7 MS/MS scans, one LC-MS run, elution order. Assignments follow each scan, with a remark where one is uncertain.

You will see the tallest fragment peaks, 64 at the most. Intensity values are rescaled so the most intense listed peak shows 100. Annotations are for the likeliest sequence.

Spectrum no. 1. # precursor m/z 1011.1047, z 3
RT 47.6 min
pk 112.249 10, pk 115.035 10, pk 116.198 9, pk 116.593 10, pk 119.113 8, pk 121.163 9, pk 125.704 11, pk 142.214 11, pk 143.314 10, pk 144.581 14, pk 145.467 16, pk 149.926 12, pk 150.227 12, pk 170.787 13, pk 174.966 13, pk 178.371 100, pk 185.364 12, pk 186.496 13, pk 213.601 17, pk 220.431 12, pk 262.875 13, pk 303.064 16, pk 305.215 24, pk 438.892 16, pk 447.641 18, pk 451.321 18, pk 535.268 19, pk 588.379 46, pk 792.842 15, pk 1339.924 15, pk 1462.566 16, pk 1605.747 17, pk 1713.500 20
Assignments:
- 588.38: y2
- 305.22: tag ion
- 535.27: b2
- 451.32: y1
Rank 1: [TMTpro]-DDSHS[Phospho]AEDS[Phospho]EDEK[TMTpro]DDHK[TMTpro]
Certainty: 30%
Next best: [TMTpro]-DDS[Phospho]HSAEDS[Phospho]EDEK[TMTpro]DDHK[TMTpro] (prob. 15%); [TMTpro]-DDS[Phospho]HS[Phospho]AEDSEDEK[TMTpro]DDHK[TMTpro] (prob. 15%)
These differ only in where the modification sits.

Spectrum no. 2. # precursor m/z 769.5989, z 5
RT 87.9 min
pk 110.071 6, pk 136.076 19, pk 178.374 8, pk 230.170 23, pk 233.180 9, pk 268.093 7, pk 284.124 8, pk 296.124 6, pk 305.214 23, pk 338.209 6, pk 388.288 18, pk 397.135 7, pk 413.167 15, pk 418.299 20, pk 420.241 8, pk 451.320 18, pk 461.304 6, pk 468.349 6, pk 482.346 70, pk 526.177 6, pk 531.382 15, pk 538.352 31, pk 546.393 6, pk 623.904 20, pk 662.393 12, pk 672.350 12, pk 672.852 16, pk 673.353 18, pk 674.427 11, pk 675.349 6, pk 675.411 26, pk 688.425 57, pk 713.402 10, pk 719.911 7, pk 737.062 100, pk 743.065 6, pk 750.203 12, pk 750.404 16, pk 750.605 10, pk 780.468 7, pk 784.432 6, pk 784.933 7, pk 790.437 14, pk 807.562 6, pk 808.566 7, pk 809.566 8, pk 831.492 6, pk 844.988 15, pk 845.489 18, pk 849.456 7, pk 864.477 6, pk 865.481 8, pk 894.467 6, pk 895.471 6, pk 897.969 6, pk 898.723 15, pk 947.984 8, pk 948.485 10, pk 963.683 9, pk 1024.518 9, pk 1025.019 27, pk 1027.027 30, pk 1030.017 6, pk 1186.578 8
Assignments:
- 482.35: b3 2+
- 688.43: b7 2+
- 538.35: y2
- 675.41: y3
- 305.21: tag ion
- 623.90: b6 2+
- 418.30: b1
- 136.08: imm(Y)
- 451.32: y1
- 845.49: b10 2+ isotope
- 844.99: b10 2+
- 531.38: b2
- 413.17: internal PGEE
- 790.44: y4
- 662.39: y6 2+
- 948.49: y11-H3PO4 2+ isotope
- 963.68: b3
- 947.98: y11-H3PO4 2+
- 284.12: internal PGE
- 780.47: b9 2+
- 784.93: y8 2+ isotope
- 719.91: y7 2+
- 338.21: y3 2+
- 784.43: y8 2+
- 546.39: internal LK[TMTpro]
- 110.07: imm(H)
Rank 1: [TMTpro]-LLK[TMTpro]PGEEPSEYT[Phospho]DEEDTK[TMTpro]DHSK[TMTpro]
Certainty: 65%
Next best: [TMTpro]-LLK[TMTpro]PGEEPSEY[Phospho]TDEEDTK[TMTpro]DHSK[TMTpro] (prob. 30%)
These differ only in where the modification sits.
Protein: Membrane-associated progesterone receptor component 2 (Pgrmc2, Q80UU9)
Organism: Mus musculus

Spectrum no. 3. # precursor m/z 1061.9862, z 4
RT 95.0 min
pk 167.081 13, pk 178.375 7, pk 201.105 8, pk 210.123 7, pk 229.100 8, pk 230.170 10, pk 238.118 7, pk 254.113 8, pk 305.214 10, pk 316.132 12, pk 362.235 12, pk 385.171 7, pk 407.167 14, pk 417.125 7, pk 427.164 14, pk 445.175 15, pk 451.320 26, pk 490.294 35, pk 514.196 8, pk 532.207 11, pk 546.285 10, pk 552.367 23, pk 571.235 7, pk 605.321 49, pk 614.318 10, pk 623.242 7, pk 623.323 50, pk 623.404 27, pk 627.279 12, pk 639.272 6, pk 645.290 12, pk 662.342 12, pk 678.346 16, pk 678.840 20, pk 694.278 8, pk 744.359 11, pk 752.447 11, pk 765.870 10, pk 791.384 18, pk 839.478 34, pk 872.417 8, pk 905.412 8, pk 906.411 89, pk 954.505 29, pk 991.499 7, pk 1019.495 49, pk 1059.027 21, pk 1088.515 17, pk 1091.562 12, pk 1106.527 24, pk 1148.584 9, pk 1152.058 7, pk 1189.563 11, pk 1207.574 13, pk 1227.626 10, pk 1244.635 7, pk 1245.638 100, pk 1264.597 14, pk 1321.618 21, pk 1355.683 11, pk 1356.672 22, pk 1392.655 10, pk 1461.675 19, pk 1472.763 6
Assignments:
- 1245.64: y9
- 623.32: y9 2+
- 490.29: b2
- 839.48: y5
- 954.51: y6
- 623.40: y3
- 451.32: y1
- 552.37: y2
- 1356.67: y10-NH3
- 1059.03: y17 2+
- 678.84: y10-NH3 2+
- 1088.52: b8-NH3
- 678.35: y10-H2O 2+
- 445.18: internal EPMS
- 407.17: internal PGHD
- 1207.57: y20-H2O 2+
- 1091.56: y7
- 316.13: internal PMS
- 645.29: internal PMSESL
- 362.24: b1
- 1355.68: y10-H2O
- 1189.56: b9-NH3
- 532.21: internal PMSES
- 752.45: y4
- 546.29: y7 2+
- 614.32: y9-H2O 2+
- 1227.63: y9-H2O
- 305.21: tag ion
- 1148.58: y8
- 229.10: internal PM
- 201.11: internal PM-CO
- 571.24: internal PSAEGE
- 623.24: internal PGHDSE
- 385.17: internal PSAE
- 1152.06: y19 2+
- 1472.76: y11
Rank 1: [TMTpro]-GQNGEDLSTGGAS[Phospho]PSAEGEPMSESLVQPGHDSEATK[TMTpro]
Certainty: 45%
Next best: [TMTpro]-GQNGEDLSTGGASPS[Phospho]AEGEPMSESLVQPGHDSEATK[TMTpro] (prob. 30%); [TMTpro]-GQNGEDLS[Phospho]TGGASPSAEGEPMSESLVQPGHDSEATK[TMTpro] (prob. 10%)
These differ only in where the modification sits.
Protein: Protein HEXIM1 (Hexim1, Q8R409)
Organism: Mus musculus

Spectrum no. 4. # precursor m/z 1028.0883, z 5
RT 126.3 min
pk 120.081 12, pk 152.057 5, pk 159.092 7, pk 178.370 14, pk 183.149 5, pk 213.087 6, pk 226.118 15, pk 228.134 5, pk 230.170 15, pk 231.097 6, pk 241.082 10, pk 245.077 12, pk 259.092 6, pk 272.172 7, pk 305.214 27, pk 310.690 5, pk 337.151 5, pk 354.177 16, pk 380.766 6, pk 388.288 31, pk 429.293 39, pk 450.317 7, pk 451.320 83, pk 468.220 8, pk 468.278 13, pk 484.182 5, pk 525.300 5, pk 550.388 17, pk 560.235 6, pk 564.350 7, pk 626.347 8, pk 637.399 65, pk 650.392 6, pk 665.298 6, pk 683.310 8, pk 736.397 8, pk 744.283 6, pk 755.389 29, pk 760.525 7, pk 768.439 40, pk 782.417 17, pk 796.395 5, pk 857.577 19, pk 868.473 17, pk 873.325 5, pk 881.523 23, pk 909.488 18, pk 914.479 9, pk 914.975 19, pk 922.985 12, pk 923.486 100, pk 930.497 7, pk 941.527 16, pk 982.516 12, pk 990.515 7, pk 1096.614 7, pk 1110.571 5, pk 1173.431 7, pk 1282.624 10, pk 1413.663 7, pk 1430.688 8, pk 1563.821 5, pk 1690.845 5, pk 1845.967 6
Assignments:
- 923.49: b11 2+
- 451.32: y1
- 637.40: y2
- 768.44: y3
- 755.39: b4
- 305.21: tag ion
- 881.52: y4
- 914.98: b11-NH3 2+
- 868.47: b5
- 782.42: y10 2+
- 354.18: internal QPQ
- 226.12: internal QP
- 468.28: b1
- 982.52: b6
- 245.08: internal DE
- 1282.62: b9
- 914.48: b11-H2O 2+
- 468.22: internal PQQN
- 736.40: internal GDMK[TMTpro]
- 683.31: internal PQQNSQ
- 626.35: b3
- 1096.61: y6
- 1413.66: b10
- 564.35: internal MK[TMTpro]
- 159.09: imm(W)
- 231.10: internal TE
- 560.24: internal PPSYD
- 1845.97: b11
- 213.09: internal TE-H2O
- 1110.57: b7
- 228.13: internal LN
- 525.30: b2
- 310.69: y2-NH3 2+
- 1563.82: y10
Rank 1: [TMTpro]-YGTELNQGDMK[TMTpro]PPSYDS[Phospho]DEGNETEVQPQQNSQLMWK[TMTpro]
Certainty: 35%
Next best: [TMTpro]-YGTELNQGDMK[TMTpro]PPS[Phospho]YDSDEGNETEVQPQQNSQLMWK[TMTpro] (prob. 30%); [TMTpro]-YGTELNQGDMK[TMTpro]PPSYDSDEGNET[Phospho]EVQPQQNSQLMWK[TMTpro] (prob. 15%); [TMTpro]-YGTELNQGDMK[TMTpro]PPSY[Phospho]DSDEGNETEVQPQQNSQLMWK[TMTpro] (prob. 10%)
These differ only in where the modification sits.
Protein: Striatin (Strn, O55106)
Organism: Mus musculus

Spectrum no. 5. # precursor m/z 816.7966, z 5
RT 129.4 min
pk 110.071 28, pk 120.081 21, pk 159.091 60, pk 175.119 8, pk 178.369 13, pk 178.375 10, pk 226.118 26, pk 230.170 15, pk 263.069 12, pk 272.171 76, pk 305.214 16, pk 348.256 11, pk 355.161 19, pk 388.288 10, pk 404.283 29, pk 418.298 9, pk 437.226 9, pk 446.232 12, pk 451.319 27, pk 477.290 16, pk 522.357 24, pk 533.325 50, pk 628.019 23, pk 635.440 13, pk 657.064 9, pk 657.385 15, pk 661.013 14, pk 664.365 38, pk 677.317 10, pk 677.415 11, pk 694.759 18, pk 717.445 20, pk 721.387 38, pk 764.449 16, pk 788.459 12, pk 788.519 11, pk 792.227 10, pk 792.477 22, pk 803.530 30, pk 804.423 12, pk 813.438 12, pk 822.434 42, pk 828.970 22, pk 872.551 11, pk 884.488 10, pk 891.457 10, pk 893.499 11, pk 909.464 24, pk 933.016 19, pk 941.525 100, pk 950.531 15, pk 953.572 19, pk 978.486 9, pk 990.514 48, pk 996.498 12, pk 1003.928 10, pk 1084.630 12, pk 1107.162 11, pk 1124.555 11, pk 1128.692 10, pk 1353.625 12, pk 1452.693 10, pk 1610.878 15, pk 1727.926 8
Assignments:
- 941.53: y14-H3PO4 2+
- 272.17: y2
- 159.09: imm(W)
- 533.33: b2
- 990.51: y14 2+
- 822.43: b5
- 664.37: b3
- 721.39: b4
- 404.28: b1
- 226.12: internal PQ
- 909.46: b6
- 828.97: y12-H3PO4 2+
- 355.16: internal PQE
- 305.21: tag ion
- 764.45: y11-H3PO4 2+
- 657.39: y9-H3PO4 2+
- 1353.63: b10
- 804.42: b5-H2O
- 263.07: internal DM[Oxidation]
- 996.50: b7
- 813.44: y11 2+
- 1124.56: b8
- 891.46: b6-H2O
- 1452.69: b11
- 978.49: b7-H2O
- 175.12: y1
Rank 1: [TMTpro]-VEMGTSSQNDVDM[Oxidation]SWIPQETLNQINK[TMTpro]AS[Phospho]PR
Certainty: 98%
Next best: nothing close
Theoretical neutral mass: 4078.9626 Da
Precursor error: -3.9 ppm
Bonds covered: 14 of 29
Protein: Translocon-associated protein subunit alpha (Ssr1, Q9CY50)
Organism: Mus musculus

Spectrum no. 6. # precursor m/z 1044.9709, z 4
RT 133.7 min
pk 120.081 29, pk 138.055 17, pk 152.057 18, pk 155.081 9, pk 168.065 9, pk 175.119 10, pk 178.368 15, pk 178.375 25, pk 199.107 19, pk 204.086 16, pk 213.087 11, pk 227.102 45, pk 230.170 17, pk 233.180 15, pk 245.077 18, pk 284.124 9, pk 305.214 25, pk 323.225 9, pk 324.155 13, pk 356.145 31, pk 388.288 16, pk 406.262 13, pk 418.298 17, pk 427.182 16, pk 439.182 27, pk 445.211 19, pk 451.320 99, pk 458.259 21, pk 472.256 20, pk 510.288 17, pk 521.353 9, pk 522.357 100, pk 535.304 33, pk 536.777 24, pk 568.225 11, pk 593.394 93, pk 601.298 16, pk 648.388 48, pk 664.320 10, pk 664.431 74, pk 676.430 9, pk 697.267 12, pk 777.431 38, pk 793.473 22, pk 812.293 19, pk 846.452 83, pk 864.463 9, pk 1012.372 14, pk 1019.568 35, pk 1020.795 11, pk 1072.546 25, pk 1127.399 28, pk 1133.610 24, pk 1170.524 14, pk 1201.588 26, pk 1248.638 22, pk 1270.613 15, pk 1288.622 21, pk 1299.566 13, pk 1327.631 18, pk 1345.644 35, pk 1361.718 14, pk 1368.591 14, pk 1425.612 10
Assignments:
- 522.36: y2
- 451.32: y1
- 593.39: y3
- 846.45: b5-H3PO4
- 664.43: y4
- 648.39: b3
- 227.10: internal PE
- 777.43: b4
- 1345.64: b10-H3PO4
- 1019.57: y7
- 535.30: b2
- 356.15: internal PEE
- 120.08: imm(F)
- 439.18: internal PPED
- 1201.59: b8-H3PO4
- 305.21: tag ion
- 1072.55: b7-H3PO4
- 1133.61: y9
- 1248.64: y10
- 793.47: y5
- 1288.62: b9-H3PO4
- 199.11: internal PE-CO
- 245.08: internal ED
- 510.29: y7 2+
- 427.18: internal PEEA
- 1368.59: b9-H2O
- 1170.52: b7
- 1361.72: y11
- 406.26: b1
- 324.16: internal PPE
- 1299.57: b8
- 697.27: internal PPEDEE
- 568.23: internal PPEDE
- 1425.61: b10-H2O
- 155.08: internal GP
- 284.12: internal GPE
Rank 1: [TMTpro]-TELES[Phospho]PEESGPPEDEEDAEDFVIDGGPEEAAAK[TMTpro]
Certainty: 99%
Next best: nothing close
Theoretical neutral mass: 4175.8604 Da
Precursor error: -1.4 ppm
Bonds covered: 15 of 32
Protein: Protein tyrosine phosphatase receptor type C-associated protein (Ptprcap, Q64697)
Organism: Mus musculus

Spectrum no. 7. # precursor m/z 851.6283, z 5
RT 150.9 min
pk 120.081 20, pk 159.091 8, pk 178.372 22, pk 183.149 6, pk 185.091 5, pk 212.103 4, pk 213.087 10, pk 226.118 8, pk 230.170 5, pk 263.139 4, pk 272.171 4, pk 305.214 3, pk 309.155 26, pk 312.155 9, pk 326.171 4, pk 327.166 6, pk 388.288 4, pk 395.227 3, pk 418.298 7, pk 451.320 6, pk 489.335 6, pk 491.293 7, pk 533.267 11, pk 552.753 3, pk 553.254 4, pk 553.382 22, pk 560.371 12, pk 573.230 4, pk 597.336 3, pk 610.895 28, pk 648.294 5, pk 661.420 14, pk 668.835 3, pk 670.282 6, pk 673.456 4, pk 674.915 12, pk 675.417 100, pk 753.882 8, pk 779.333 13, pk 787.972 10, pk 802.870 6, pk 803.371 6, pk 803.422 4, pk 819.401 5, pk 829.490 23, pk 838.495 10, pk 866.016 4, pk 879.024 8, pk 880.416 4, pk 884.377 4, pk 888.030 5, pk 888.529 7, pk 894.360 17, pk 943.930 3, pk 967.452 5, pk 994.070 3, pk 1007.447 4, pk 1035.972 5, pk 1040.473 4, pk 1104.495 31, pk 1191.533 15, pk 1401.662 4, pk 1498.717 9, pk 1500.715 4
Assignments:
- 675.42: b7 2+
- 1104.50: y9
- 610.90: b6 2+
- 309.16: internal PQT-H2O
- 829.49: b10-H2O 2+
- 553.38: b5 2+
- 120.08: imm(F)
- 894.36: y7
- 1191.53: y10
- 661.42: internal LK[TMTpro]D
- 779.33: y6
- 560.37: b3
- 533.27: y4
- 838.50: b10 2+
- 213.09: internal PD
- 787.97: b9 2+
- 1498.72: y13
- 312.16: internal VPD
- 226.12: internal PQ
- 879.02: b11-H2O 2+
- 888.53: b11 2+ isotope
- 418.30: b1
- 489.34: b2
- 327.17: internal PQT
- 648.29: y5
- 1035.97: y19-H3PO4 2+
- 185.09: internal PS
- 888.03: b11 2+
- 553.25: y9 2+ isotope
- 673.46: b4
- 1401.66: y12
- 1007.45: y8
- 326.17: internal PID
- 305.21: tag ion
- 552.75: y9 2+
- 994.07: b13 2+
- 943.93: y17-H3PO4 2+
- 395.23: internal PPLS
Rank 1: [TMTpro]-LAALK[TMTpro]DEPQTVPDVPSFGDS[Phospho]PPLSPIDMDTQER
Certainty: 90%
Next best: [TMTpro]-LAALK[TMTpro]DEPQTVPDVPS[Phospho]FGDSPPLSPIDMDTQER (prob. 10%)
These differ only in where the modification sits.
Theoretical neutral mass: 4253.1100 Da
Precursor error: -1.2 ppm
Bonds covered: 20 of 32
Protein: Transcription factor JunD (Jund, P15066)
Organism: Mus musculus

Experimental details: The origin of the sample is Mus musculus. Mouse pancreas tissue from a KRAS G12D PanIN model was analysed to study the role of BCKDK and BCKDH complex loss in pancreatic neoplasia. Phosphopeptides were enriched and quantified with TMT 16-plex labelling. Pancreas ground under liquid nitrogen, lysed with SDC, S-trap tryptic digestion, TMTpro 16-plex labelling, Fe-NTA phosphopeptide enrichment, nanoLC Orbitrap Fusion Lumos with FAIMS, DDA hrMS2. The sample was digested using trypsin. MS/MS on Orbitrap Fusion Lumos, fragmentation by HCD.